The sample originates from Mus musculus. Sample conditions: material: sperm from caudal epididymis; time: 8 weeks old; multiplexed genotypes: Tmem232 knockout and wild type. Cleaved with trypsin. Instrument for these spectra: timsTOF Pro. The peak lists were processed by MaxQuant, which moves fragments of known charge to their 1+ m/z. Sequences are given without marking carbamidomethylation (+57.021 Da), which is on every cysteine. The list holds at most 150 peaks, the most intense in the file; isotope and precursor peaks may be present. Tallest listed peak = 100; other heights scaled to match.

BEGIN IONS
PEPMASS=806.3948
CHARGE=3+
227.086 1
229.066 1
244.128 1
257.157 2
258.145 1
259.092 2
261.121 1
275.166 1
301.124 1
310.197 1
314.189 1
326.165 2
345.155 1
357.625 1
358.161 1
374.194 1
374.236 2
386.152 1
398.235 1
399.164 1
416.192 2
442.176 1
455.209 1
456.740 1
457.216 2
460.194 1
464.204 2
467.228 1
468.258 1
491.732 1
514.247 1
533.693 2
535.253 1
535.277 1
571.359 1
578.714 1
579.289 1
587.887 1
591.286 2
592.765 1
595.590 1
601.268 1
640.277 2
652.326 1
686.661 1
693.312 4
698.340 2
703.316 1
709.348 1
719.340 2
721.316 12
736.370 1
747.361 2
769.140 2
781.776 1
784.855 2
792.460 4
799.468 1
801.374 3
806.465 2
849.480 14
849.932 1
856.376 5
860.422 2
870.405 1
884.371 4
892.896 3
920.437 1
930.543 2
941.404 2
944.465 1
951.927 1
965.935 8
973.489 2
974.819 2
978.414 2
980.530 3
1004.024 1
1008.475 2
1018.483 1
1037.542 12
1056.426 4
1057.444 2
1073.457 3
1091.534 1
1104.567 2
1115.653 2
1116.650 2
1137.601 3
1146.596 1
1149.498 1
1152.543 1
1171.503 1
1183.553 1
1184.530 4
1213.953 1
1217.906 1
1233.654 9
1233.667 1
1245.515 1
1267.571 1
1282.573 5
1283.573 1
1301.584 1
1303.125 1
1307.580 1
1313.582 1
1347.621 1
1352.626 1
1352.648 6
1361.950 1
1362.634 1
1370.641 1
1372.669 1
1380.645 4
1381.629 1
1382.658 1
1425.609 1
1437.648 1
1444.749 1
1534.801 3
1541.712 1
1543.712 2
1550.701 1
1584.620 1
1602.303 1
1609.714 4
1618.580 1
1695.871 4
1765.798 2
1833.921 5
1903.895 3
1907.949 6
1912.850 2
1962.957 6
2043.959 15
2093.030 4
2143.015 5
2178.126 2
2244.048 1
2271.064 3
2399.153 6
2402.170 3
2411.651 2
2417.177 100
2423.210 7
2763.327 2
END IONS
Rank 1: [-17.0265]-QTLEEHYGDKPVGMGGTFIVQK, confident, 99%
Modified residues: cyclisation to pyroglutamate on the N-terminus
Elemental formula: C108H165N27O34S
Monoisotopic mass: 2416.1733 Da
Bonds covered: 16 of 21
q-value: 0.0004
Observed mass: 2416.163 Da
Order taken from the database: Q1-L3, P11-V12, G16-F18
Assigned peaks: y(2)-NH3 (258.145) | y(2) (275.166) | b(3) (326.165) | y(3) (374.236) | b(4) (455.209) | b(10)(2+) (592.765) | b(6)-H2O (703.316) | b(13)(2+) (719.340) | b(6) (721.316) | b(14)(2+) (784.855) | y(7) (792.460) | y(8) (849.480) | b(7) (884.371) | b(8) (941.404) | b(18)(2+) (965.935) | y(18)-NH3(2+) (973.489) | y(9) (980.530) | y(10) (1037.542) | b(9) (1056.426) | b(10) (1184.530) | y(12) (1233.667) | a(12) (1352.648) | b(12)-H2O (1362.634) | b(12) (1380.645) | b(13) (1437.648) | b(14)-H2O (1550.701) | b(17)-H2O (1765.798) | y(17) (1833.921) | b(18)-H2O (1912.850) | y(18) (1962.957) | b(19) (2043.959) | b(20) (2143.015) | b(21) (2271.064) | parent (2417.177)